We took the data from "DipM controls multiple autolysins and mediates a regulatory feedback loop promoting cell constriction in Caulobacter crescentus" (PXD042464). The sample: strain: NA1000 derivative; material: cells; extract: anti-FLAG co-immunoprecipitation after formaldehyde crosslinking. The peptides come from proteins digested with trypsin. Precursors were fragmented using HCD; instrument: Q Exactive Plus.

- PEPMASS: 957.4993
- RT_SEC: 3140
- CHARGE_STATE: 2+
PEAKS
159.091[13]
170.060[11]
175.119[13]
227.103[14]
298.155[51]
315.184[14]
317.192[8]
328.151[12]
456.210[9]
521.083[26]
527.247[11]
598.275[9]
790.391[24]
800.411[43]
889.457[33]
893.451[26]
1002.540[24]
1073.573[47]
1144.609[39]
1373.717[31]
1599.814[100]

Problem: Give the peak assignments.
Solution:
* 175.119 = y1 +R
* 317.192 = y3 +AA
* 790.391 = y7
* 889.457 = y8 +V
* 1002.540 = y9 +I
* 1073.573 = y10 +A
* 1144.609 = y11 +A
* 1373.717 = y13 +TQ
* 1599.814 = y15 +PE
* 800.411 = y15²⁺
* 893.451 = y16²⁺ +W
* 315.184 = b2 +KW
* 298.155 = b2-NH3
* 227.103 = internal PE
* 328.151 = internal PET
* 456.210 = internal PETQ
* 527.247 = internal PETQA
* 159.091 = W immonium

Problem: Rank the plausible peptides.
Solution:
#1 KWPETQAAIVNMVEAAR (almost certain, 99%)

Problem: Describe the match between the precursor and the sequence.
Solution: Computed m/z 957.4987, giving +0.6 ppm error.